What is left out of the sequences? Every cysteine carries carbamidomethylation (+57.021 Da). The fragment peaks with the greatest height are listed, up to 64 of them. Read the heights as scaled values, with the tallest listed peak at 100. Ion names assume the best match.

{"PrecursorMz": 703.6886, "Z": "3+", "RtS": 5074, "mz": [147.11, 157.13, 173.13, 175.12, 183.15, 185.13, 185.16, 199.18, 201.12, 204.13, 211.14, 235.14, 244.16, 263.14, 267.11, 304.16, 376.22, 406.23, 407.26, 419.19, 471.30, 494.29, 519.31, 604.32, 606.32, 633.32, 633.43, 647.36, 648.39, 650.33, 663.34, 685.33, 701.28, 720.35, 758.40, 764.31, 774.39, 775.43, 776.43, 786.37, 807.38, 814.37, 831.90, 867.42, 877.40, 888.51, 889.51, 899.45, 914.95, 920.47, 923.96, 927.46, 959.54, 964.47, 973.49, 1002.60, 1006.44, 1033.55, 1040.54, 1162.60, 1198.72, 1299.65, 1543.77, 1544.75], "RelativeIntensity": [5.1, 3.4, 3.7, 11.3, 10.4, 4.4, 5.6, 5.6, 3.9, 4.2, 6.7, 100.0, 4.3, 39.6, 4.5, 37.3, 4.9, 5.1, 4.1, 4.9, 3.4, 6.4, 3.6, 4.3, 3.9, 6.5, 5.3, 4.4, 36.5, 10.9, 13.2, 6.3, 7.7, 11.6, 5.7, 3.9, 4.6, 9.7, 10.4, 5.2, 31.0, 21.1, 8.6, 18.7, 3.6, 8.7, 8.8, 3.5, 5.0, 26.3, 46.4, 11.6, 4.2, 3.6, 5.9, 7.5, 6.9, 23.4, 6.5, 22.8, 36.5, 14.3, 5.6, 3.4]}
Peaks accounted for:
- 157.13: int. LA-CO
- 173.13: int. LS-CO
- 175.12: y1+
- 185.13: int. LA
- 201.12: int. LS
- 235.14: a2+
- 263.14: b2+
- 267.11: int. HE
- 304.16: y2+
- 376.22: b3+
- 419.19: y3+
- 633.32: y5+
- 650.33: y11++
- 720.35: y6+
- 774.39: y13++
- 807.38: y7+
- 831.90: y14++
- 867.42: y15++
- 914.95: y16-H2O++
- 920.47: y8+
- 923.96: y16++
- 973.49: y17++
- 1033.55: y9+
- 1162.60: y10+
- 1299.65: y11+
Assignment: YVLADTFHEILSSTIDER
Probability: 99%
Also possible: none close
Modifications: none | Elemental formula: C94H145N23O32 | Calculated monoisotopic mass: 2108.0426 Da | Explained intensity: 59% | Bonds covered: 15 of 17 | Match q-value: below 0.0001

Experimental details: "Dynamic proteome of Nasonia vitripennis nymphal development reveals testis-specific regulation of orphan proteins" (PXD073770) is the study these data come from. The sample was obtained from Nasonia vitripennis. Digestion of the proteins employed trypsin. Source instrument: Q Exactive HF.